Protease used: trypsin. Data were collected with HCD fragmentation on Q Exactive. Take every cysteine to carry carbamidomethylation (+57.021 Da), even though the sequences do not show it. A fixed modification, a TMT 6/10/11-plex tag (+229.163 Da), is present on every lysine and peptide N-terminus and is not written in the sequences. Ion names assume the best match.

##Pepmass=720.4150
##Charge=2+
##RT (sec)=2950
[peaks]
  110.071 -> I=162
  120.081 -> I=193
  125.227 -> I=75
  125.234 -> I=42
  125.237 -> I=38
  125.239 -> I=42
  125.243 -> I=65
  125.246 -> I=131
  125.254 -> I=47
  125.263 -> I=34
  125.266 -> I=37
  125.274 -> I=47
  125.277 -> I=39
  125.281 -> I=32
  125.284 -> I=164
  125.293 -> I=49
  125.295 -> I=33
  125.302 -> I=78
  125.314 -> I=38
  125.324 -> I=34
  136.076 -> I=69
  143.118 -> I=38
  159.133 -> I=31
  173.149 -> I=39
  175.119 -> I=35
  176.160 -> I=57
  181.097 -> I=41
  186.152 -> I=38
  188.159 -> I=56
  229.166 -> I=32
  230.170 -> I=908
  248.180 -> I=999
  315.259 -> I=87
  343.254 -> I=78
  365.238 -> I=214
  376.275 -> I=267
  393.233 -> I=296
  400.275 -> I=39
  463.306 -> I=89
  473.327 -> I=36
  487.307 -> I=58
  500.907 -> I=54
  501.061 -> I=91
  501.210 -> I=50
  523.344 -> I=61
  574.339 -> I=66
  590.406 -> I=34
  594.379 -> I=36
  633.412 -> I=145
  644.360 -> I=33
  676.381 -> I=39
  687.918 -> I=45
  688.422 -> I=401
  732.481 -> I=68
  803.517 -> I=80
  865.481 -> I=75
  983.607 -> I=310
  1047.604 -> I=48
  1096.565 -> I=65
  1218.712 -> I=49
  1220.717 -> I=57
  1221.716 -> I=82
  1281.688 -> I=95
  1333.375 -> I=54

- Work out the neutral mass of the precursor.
  By the relation M = (m/z − 1.00728) × 2, M is 1438.815 Da.

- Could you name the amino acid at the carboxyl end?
  K, lysine.

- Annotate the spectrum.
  [(376.28, "y1 +K"), (463.31, "y2 +S"), (633.41, "y4 +GL"), (732.48, "y5 +V"), (803.52, "y6 +A"), (1047.60, "y8 +PM(ox)"), (393.23, "b1 +Y"), (983.61, "y8-CH4SO"), (644.36, "b4-CH4SO"), (365.24, "a1"), (688.42, "precursor-CH4SO(2+)"), (136.08, "Y immonium"), (230.17, "whole tag")]

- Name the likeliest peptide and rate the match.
  YPM(ox)AVGLSK
Estimated probability: 90%